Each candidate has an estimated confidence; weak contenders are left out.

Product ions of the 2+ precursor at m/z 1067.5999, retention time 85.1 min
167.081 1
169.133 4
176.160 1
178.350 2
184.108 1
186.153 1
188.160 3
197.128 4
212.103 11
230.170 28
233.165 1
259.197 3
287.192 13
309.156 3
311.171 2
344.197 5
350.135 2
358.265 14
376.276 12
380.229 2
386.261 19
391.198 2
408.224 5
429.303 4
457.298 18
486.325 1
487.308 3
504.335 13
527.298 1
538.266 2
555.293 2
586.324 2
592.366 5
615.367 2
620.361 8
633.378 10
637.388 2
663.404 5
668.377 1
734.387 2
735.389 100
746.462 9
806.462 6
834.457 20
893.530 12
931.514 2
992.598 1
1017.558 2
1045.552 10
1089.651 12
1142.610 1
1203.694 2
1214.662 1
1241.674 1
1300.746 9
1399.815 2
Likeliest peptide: (+229.16)-GVAYDVPNPVFLEQK(+229.16)
Estimated confidence: confident, 99%
Elemental formula: C94[13C]8H158N20[15N]2O27; Mass error: -1.1 ppm; Explained intensity: 93%; Cleavages seen: 14 of 14; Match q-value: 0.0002; Taxon: Homo sapiens; Measured neutral mass: 2133.185 Da; Residues the ladder does not order: none
Fragment matches:
m/z 169.13: internal VP-CO
m/z 184.11: internal PN-CO
m/z 197.13: internal VP
m/z 212.10: internal PN
m/z 230.17: intact tag
m/z 259.20: a1
m/z 287.19: b1
m/z 309.16: internal PNP
m/z 311.17: internal VPN
m/z 344.20: internal PVF
m/z 350.14: internal AYD
m/z 358.27: a2
m/z 376.28: y1
m/z 386.26: b2
m/z 408.22: internal VPNP
m/z 429.30: a3
m/z 457.30: b3
m/z 486.33: y2-H2O
m/z 487.31: y2-NH3
m/z 504.34: y2
m/z 555.29: internal PNPVF
m/z 586.32: internal PVFLE
m/z 592.37: a4
m/z 615.37: y3-H2O
m/z 620.36: b4
m/z 633.38: y3
m/z 668.38: internal PNPVFL
m/z 735.39: b5
m/z 746.46: y4
m/z 806.46: a6
m/z 834.46: b6
m/z 893.53: y5
m/z 931.51: b7
m/z 992.60: y6
m/z 1017.56: a8
m/z 1045.55: b8
m/z 1089.65: y7
m/z 1142.61: b9
m/z 1203.69: y8
m/z 1241.67: b10
m/z 1300.75: y9
m/z 1399.82: y10

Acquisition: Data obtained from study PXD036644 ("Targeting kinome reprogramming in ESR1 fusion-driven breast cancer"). The study covers Homo sapiens and Mus musculus. Sample details: material: patient-derived xenograft tumor; clinical group: ER-positive breast cancer; fraction: 05. Enzymatic digestion was performed using trypsin. The peptide ions were fragmented by HCD; the mass spectrometer was LTQ Orbitrap.